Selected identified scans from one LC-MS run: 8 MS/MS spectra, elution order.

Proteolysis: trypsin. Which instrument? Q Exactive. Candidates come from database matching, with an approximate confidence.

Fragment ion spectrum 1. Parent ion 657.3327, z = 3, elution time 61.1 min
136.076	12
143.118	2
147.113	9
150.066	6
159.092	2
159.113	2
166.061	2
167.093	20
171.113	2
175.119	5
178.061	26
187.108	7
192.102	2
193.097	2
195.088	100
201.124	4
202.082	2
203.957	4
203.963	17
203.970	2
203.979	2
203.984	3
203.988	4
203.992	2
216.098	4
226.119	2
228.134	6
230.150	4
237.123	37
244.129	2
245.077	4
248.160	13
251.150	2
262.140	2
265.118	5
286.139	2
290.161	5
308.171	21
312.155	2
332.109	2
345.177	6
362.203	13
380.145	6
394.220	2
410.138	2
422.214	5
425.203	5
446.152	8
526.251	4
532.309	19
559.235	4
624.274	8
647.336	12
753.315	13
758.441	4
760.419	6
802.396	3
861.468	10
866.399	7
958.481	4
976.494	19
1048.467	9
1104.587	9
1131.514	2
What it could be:
- GHINSDEIKDTIDGLNTK (near certain, 99%)
Modifications: none
Cleavages seen: 14 of 17
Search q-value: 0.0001
Neutral mass: 1968.976 Da
Assigned peaks:
y1	147.113
y2	248.160
y3	362.203
y5	532.309
y6	647.336
y7	760.419
y8	861.468
y9	976.494
y10	1104.587
b2	195.088
b3	308.171
b4	422.214
b6	624.274
b7	753.315
b8	866.399
y2-H2O	230.150
y3-NH3	345.177
y9-H2O	958.481
b3-H2O	290.161
a2	167.093
a4	394.220
internal GL-CO	143.118
internal GL	171.113
internal NS	202.082
internal NT	216.098
internal IN	228.134
internal KD	244.129
internal DE	245.077
internal HI	251.150
internal IDG	286.139
internal SDE	332.109
internal NSDE	446.152

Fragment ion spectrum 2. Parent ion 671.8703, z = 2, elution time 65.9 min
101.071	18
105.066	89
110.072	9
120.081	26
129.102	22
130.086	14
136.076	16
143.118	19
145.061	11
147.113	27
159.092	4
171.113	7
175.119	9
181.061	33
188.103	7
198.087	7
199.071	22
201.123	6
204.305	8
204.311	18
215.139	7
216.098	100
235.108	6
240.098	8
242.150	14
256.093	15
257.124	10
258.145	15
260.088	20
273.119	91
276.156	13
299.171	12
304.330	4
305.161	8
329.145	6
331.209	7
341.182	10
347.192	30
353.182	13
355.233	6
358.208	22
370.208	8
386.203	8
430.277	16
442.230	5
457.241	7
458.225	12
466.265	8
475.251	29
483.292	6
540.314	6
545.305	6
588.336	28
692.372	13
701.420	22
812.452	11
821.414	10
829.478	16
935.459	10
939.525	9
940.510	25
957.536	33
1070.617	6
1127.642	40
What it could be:
- SQGIQQLLQAEK (near certain, 99%)
Modifications: none
Cleavages seen: 10 of 11
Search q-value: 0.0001
Neutral mass: 1341.726 Da
Assigned peaks:
y1	147.113
y2	276.156
y3	347.192
y4	475.251
y5	588.336
y6	701.420
y7	829.478
y8	957.536
y9	1070.617
y10	1127.642
b2	216.098
b3	273.119
b4	386.203
y1-H2O	129.102
y1-NH3	130.086
y2-H2O	258.145
y4-H2O	457.241
y4-NH3	458.225
y7-NH3	812.452
y8-H2O	939.525
y8-NH3	940.510
b2-H2O	198.087
b2-NH3	199.071
b3-NH3	256.093
a2	188.103
a4	358.208
internal GI-CO	143.118
internal GI	171.113
internal IQ	242.150
internal QQ	257.124
internal QGI	299.171
internal QAE	329.145
internal QLL	355.233
internal IQQ	370.208
internal LQAE	442.230
internal IQQL	483.292
imm(Q)	101.071

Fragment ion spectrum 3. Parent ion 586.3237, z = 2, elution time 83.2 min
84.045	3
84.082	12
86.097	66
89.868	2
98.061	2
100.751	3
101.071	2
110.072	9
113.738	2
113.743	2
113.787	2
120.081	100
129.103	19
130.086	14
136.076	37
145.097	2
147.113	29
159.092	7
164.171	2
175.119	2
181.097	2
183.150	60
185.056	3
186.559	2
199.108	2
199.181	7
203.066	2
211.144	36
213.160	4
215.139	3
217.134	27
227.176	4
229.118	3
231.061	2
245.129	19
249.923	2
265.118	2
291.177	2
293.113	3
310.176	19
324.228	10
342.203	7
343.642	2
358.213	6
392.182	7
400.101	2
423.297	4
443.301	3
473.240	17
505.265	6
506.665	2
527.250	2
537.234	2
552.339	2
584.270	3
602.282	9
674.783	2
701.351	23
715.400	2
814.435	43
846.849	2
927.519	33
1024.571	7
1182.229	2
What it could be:
- FPLLVEYYK (near certain, 99%)
Modifications: none
Cleavages seen: 8 of 8
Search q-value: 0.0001
Neutral mass: 1170.633 Da
Assigned peaks:
y1	147.113
y2	310.176
y3	473.240
y4	602.282
y5	701.351
y6	814.435
y7	927.519
y8	1024.571
b2	245.129
b3	358.213
y1-H2O	129.103
y1-NH3	130.086
y4-H2O	584.270
a2	217.134
internal PL-CO	183.150
internal LL-CO	199.181
internal PL	211.144
internal LV	213.160
internal LL	227.176
internal VE	229.118
internal EY-CO	265.118
internal EY	293.113
internal PLL	324.228
internal LVE	342.203
internal VEY	392.182
internal PLLV	423.297
internal LVEY	505.265
internal PLLVE	552.339
internal PLLVEY	715.400
imm(E-H2O)	84.045
imm(K-NH3)	84.082
imm(L/I)	86.097
imm(F)	120.081
imm(Y)	136.076

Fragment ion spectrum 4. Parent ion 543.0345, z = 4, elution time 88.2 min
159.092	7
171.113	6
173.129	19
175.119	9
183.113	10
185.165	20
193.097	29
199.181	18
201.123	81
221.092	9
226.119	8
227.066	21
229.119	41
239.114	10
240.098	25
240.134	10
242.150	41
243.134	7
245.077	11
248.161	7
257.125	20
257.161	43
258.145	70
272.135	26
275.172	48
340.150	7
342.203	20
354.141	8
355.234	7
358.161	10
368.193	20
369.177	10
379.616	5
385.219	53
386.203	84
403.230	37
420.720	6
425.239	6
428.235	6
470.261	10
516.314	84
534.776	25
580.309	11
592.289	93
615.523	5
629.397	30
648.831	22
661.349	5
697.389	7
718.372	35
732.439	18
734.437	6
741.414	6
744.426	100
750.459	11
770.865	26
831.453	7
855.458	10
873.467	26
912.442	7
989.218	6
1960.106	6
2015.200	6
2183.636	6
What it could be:
- RDRPDISIDDLEDLLQQK (near certain, 99%)
Modifications: none
Cleavages seen: 11 of 17
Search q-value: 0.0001
Neutral mass: 2168.109 Da
Assigned peaks:
y2	275.172
y3	403.230
y4	516.314
y5	629.397
y6	744.426
y7	873.467
b2	272.135
b3	428.235
b7^2+	420.720
b9^2+	534.776
b10^2+	592.289
b11^2+	648.831
b13^2+	770.865
y2-H2O	257.161
y2-NH3	258.145
y3-H2O	385.219
y3-NH3	386.203
y7-H2O	855.458
internal IS-CO	173.129
internal IS-H2O	183.113
internal IS	201.123
internal ED-H2O	227.066
internal DI	229.119
internal LQ	242.150
internal LE	243.134
internal ED	245.077
internal QQ	257.125
internal DLE-H2O	340.150
internal DLL	342.203
internal LLQ	355.234
internal DLE	358.161
internal DLLQ	470.261

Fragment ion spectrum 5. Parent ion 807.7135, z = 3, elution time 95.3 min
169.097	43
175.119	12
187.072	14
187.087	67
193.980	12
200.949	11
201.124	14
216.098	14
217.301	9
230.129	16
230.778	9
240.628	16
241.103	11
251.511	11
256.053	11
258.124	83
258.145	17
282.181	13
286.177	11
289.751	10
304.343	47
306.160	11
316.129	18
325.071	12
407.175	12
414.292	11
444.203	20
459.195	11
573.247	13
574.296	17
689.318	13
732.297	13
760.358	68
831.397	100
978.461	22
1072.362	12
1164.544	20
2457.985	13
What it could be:
- AWWEPALTSSQWFAGENGQQK (very likely, 90%)
Modifications: none
Cleavages seen: 8 of 20
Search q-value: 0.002
Neutral mass: 2420.119 Da
Assigned peaks:
y5	574.296
y7	760.358
y8	831.397
y9	978.461
y10	1164.544
b2	258.124
b3	444.203
b4	573.247
y2-NH3	258.145
a2	230.129
internal PA	169.097
internal GE	187.072
internal SQ	216.098
internal PAL	282.181
internal ALT	286.177
internal WE	316.129

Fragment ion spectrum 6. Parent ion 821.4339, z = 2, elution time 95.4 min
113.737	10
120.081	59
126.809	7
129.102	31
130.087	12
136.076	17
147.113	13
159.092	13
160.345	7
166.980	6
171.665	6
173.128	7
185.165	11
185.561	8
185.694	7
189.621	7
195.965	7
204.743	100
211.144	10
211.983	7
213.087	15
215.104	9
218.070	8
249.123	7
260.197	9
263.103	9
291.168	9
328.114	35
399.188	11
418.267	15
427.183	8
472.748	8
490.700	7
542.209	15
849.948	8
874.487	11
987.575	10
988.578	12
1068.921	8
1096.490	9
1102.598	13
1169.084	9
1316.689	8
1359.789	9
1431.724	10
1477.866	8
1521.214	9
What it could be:
- IPDDVDIEDLVGTLK (near certain, 99%)
Modifications: none
Cleavages seen: 8 of 14
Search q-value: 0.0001
Neutral mass: 1640.853 Da
Assigned peaks:
y1	147.113
y2	260.197
y4	418.267
y8	874.487
y9	987.575
y10	1102.598
y12	1316.689
y13	1431.724
b2	211.144
y1-H2O	129.102
y1-NH3	130.087

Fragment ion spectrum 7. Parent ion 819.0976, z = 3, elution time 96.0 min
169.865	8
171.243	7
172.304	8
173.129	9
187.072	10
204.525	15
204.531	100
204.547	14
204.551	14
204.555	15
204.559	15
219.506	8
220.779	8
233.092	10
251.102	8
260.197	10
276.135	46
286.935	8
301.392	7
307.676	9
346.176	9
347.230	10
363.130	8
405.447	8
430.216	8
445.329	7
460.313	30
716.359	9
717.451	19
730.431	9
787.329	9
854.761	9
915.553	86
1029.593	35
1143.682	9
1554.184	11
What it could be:
- YSITSGDSGGIFQINPTTGVLSLK (very likely, 90%)
Modifications: none
Cleavages seen: 7 of 23
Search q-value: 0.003
Neutral mass: 2454.271 Da
Assigned peaks:
y2	260.197
y3	347.230
y4	460.313
y7	717.451
y9	915.553
y10	1029.593
b2	251.102
b2-H2O	233.092
b3-H2O	346.176

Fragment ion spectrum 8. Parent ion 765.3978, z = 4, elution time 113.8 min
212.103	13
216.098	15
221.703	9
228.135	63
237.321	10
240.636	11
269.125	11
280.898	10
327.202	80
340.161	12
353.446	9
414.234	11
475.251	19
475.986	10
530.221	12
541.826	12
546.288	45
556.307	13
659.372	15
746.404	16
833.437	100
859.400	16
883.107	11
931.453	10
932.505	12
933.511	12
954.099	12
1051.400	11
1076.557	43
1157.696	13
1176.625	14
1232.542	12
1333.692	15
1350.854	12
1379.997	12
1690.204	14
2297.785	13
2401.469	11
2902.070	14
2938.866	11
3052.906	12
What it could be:
- NLVSAAQASQDVLASAAQSAVGSVSSLADNVK (very likely, 90%)
Modifications: none
Cleavages seen: 12 of 31
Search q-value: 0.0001
Neutral mass: 3057.562 Da
Assigned peaks:
y4	475.251
y5	546.288
y6	659.372
y7	746.404
y8	833.437
y9	932.505
y11	1076.557
y14	1333.692
b2	228.135
b3	327.202
b4	414.234
b6	556.307
internal SQ	216.098
y9 isotope	933.511